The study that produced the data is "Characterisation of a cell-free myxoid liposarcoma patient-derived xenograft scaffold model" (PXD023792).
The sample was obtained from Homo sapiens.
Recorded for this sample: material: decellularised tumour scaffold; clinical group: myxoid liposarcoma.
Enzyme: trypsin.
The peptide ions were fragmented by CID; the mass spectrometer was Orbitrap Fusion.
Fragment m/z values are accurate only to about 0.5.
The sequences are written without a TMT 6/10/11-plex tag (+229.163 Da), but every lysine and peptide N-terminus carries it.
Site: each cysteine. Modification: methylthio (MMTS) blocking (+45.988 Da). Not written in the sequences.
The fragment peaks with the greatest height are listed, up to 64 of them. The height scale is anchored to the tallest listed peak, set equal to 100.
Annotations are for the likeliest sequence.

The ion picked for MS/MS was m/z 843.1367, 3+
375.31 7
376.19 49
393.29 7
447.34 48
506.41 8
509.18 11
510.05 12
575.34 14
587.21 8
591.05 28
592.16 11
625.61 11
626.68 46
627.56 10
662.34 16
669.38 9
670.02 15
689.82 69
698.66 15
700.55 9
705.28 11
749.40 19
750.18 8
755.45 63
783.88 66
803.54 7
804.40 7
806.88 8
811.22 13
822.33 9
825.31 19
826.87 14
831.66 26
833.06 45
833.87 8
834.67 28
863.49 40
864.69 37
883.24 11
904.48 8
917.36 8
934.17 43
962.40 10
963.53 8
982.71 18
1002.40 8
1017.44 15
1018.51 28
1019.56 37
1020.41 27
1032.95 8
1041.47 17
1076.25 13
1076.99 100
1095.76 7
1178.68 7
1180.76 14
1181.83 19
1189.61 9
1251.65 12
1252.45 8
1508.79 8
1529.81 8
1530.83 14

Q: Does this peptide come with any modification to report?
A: No, none to report.

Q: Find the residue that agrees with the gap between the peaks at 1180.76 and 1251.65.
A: That is a gap of 70.89, so it matches alanine (A) (residue mass 71.04).

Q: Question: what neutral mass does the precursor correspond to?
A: 2526.388 Da, from (m/z − 1.00728) × 3.

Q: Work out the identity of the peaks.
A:
ion	m/z
y1 +K	376.19
y2 +A	447.34
y3 +Q	575.34
y4 +S	662.34
y5 +S	749.40
y5++	375.31
y6 +N	863.49
y8 +GV	1019.56
y10 +GL	1189.61
b4	587.21
b7 +LGF	904.48
b8 +L	1017.44
b9 +Y	1180.76
b10 +A	1251.65
b10++	626.68
b11++ +S	670.02
b12++ +G	698.66
b13 +L	1508.79
b14++ +G	783.88
b15++ +V	833.06
b19++	1041.47
b20++ +A	1076.99
y14-H2O++	803.54
y8 iso1	1020.41

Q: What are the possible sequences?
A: GQTALGFLYASGLGVNSSQAK, 99%

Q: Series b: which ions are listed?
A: b4, b7, b8, b9, b10, b11, b12, b13, b14, b15, b19 and b20.

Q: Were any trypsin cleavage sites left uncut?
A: No missed cleavages.

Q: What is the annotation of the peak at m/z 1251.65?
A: Identity of m/z 1251.65: b10 - the first 10 residues (GQTALGFLYA), charge 1+.

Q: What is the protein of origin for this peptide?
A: Protein sel-1 homolog 1 (SEL1L, Q9UBV2), residues 257 to 277.